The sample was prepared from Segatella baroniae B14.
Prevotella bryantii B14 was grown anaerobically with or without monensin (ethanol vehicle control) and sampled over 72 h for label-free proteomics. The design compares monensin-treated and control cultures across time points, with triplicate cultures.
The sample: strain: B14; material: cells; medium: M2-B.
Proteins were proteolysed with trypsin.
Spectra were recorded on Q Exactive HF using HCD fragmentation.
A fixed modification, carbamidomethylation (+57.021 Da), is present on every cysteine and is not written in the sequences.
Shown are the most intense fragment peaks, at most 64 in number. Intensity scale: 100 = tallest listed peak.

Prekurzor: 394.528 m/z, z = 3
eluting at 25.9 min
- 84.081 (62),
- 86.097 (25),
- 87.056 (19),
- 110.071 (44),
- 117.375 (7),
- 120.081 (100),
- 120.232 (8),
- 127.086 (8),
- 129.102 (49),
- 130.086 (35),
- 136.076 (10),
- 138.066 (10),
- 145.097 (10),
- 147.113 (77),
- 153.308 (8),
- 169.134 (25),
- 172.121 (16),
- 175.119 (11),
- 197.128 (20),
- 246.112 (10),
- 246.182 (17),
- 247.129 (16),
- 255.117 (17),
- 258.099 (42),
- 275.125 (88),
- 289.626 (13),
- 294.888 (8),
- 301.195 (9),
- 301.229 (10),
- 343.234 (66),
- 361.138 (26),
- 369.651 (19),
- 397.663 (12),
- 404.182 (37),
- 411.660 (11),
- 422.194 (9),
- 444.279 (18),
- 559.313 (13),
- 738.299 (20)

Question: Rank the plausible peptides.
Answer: HHFSNDTPVK (confident)

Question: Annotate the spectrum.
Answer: 147.113 -> y1; 246.182 -> y2; 343.234 -> y3; 172.121 -> y3++; 444.279 -> y4; 559.313 -> y5; 275.125 -> b2; 138.066 -> b2++; 422.194 -> b3; 255.117 -> b4++; 738.299 -> b6; 369.651 -> b6++; 129.102 -> y1-H2O; 130.086 -> y1-NH3; 404.182 -> b3-H2O; 246.112 -> b4-H2O++; 361.138 -> b6-NH3++; 411.660 -> b7-NH3++; 247.129 -> a2; 169.134 -> int. PV-CO; 197.128 -> int. PV; 84.081 -> imm K-NH3; 87.056 -> imm N; 110.071 -> imm H; 120.081 -> imm F

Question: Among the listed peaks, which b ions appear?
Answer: b2, b3, b4 and b6.

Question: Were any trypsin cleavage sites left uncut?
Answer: Missed cleavages: none.

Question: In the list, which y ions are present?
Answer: y1, y2, y3, y4 and y5.